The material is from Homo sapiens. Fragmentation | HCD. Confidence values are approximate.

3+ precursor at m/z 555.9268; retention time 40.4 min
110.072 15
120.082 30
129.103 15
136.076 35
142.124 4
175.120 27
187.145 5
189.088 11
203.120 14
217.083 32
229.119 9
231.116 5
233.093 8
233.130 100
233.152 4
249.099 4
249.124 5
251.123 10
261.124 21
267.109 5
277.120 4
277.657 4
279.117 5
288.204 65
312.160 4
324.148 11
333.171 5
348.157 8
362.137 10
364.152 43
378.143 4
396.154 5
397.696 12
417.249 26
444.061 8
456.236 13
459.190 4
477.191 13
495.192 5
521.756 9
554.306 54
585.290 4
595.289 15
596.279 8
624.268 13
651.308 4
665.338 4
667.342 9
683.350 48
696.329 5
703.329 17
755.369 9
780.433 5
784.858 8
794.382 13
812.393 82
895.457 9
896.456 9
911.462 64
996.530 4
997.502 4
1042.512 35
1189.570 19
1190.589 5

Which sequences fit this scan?
PYSEFMVEEHELR
Conf.: 99%

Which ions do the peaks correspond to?
110.072 (imm. H); 120.082 (imm. F); 136.076 (imm. Y); 175.120 (y1); 189.088 (internal-SE-CO); 217.083 (internal-SE); 229.119 (internal-VE); 231.116 (internal-MV); 233.130 (a2); 249.099 (internal-EH-H2O); 249.124 (internal-EF-CO); 251.123 (internal-FM-CO); 261.124 (b2); 267.109 (internal-EH); 277.120 (internal-EF); 277.657 (y4 2+); 279.117 (internal-FM); 288.204 (y2); 333.171 (y5-H2O 2+); 348.157 (b3); 364.152 (internal-SEF); 378.143 (internal-EEH-H2O); 396.154 (internal-EEH); 397.696 (y6-H2O 2+); 417.249 (y3); 456.236 (y7 2+); 459.190 (b4-H2O); 495.192 (internal-SEFM); 521.756 (y8 2+); 554.306 (y4); 595.289 (y9 2+); 624.268 (b5); 665.338 (y5-H2O); 683.350 (y5); 703.329 (y11 2+); 784.858 (y12 2+); 794.382 (y6-H2O); 812.393 (y6); 911.462 (y7); 1042.512 (y8); 1189.570 (y9)

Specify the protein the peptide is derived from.
Gamma-tubulin complex component 2 (TUBGCP2, Q9BSJ2), residues 403 to 415.

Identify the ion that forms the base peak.
The m/z 233.130 peak is a2, meaning the first 2 residues (PY), charge 1+, minus CO.

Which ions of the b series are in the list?
b2, b3 and b5.